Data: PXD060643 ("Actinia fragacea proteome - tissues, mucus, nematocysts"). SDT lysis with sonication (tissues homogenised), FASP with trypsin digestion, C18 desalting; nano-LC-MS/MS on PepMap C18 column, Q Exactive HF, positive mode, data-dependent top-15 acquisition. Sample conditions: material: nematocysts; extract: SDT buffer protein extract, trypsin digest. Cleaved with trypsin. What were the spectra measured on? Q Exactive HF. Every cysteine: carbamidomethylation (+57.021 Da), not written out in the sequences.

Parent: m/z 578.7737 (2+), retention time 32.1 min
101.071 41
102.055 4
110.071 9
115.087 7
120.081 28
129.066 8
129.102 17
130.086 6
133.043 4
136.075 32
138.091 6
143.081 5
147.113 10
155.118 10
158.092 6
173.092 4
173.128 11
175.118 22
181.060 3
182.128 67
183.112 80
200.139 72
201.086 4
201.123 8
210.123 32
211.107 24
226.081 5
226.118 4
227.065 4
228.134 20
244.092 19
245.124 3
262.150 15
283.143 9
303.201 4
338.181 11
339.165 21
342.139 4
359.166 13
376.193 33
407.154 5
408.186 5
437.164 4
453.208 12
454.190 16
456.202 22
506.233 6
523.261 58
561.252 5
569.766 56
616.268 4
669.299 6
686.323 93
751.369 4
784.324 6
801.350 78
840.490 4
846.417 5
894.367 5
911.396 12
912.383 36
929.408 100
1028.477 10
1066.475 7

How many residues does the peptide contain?
Number of residues: 9.

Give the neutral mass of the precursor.
1155.533 Da, i.e. (m/z − 1.00728) × 2.

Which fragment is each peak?
mz,ion
101.071,a1
120.081,Imm-F
136.075,Imm-Y
158.092,y1-NH3
175.118,y1
200.139,a2
210.123,b2-H2O
211.107,b2-NH3
228.134,b2
244.092,int QD
245.124,y2-NH3
262.150,y2
338.181,b3-H2O
339.165,b3-NH3
359.166,y3-NH3
376.193,y3
407.154,int QDY
453.208,b4-H2O
454.190,b4-NH3
456.202,y7-H2O++
506.233,y4-NH3
523.261,y4
569.766,precursor-H2O++
616.268,b5-H2O
669.299,y5-NH3
686.323,y5
784.324,y6-NH3
801.350,y6
911.396,y7-H2O
912.383,y7-NH3
929.408,y7
1028.477,y8

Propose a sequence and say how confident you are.
QVQDYFNSR (prob. 99%)

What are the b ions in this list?
b2.

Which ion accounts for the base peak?
The signal at m/z 929.408 corresponds to y7, namely the last 7 residues (QDYFNSR), charge 1+.